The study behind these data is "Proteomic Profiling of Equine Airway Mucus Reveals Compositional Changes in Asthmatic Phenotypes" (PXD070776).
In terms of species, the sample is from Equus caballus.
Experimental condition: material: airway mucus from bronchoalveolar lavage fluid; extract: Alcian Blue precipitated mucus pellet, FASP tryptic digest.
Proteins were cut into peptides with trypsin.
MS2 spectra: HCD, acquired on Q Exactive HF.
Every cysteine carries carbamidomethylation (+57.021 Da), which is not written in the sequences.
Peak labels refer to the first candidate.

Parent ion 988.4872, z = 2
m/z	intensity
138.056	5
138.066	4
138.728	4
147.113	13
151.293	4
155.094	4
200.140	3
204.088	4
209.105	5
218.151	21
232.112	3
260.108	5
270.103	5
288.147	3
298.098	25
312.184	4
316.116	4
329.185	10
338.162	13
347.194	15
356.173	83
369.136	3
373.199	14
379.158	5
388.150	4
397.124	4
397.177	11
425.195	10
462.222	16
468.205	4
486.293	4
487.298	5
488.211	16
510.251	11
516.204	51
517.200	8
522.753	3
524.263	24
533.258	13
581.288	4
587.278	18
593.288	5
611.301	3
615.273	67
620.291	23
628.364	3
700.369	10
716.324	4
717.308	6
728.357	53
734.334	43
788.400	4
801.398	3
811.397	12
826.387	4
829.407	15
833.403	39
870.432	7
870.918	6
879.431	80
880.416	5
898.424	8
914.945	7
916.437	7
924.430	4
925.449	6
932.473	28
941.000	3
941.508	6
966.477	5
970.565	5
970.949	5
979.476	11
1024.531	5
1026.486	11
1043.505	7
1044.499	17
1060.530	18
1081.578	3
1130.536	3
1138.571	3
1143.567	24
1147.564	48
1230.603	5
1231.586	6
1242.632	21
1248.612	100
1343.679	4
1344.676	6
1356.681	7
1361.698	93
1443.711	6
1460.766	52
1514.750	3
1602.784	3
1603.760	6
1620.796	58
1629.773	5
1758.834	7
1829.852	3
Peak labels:
mz,ion
147.11,y1 +K
218.15,y2 +A
347.19,y3 +E
462.22,y4 +D
533.26,y5 +A
620.29,y6 +S
734.33,y7 +N
833.40,y8 +V
932.47,y9 +V
1060.53,y10 +Q
1147.56,y11 +S
1248.61,y12 +T
1361.70,y13 +I
1460.77,y14 +V
1620.80,y15 +C
879.43,y16++ +H
914.95,y17++ +A
356.17,b3 +FAH
516.20,b4 +C
615.27,b5 +V
728.36,b6 +I
829.41,b7 +T
916.44,b8 +S
1044.50,b9 +Q
522.75,b9++
1143.57,b10 +V
1242.63,b11 +V
1356.68,b12 +N
1443.71,b13 +S
1514.75,b14 +A
1629.77,b15 +D
1758.83,b16 +E
1829.85,b17 +A
200.14,y2-H2O
329.19,y3-H2O
716.32,y7-H2O
717.31,y7-NH3
1043.51,y10-NH3
1130.54,y11-NH3
1230.60,y12-H2O
1231.59,y12-NH3
1343.68,y13-H2O
1344.68,y13-NH3
1602.78,y15-H2O
1603.76,y15-NH3
870.43,y16-H2O++
338.16,b3-H2O
811.40,b7-H2O
898.42,b8-H2O
1026.49,b9-H2O
488.21,a4
587.28,a5
979.48,p-H2O++
209.11,int. AH
232.11,int. CV-CO
260.11,int. CV
270.10,int. HC-CO
298.10,int. HC
316.12,int. ADE
369.14,int. AHC
388.15,int. NSAD
468.21,int. AHCV
510.25,int. HCVI
Proposed sequence: FAHCVITSQVVNSADEAK
Posterior probability: 99%
Precursor error: +6.5 ppm
Explained intensity: 86%
Cleavages seen: 17 of 17
Source protein: Inter-alpha-trypsin inhibitor heavy chain H1 (ITIH1, A0A9L0S1S1)
Position in protein: 65-82
Species: Equus caballus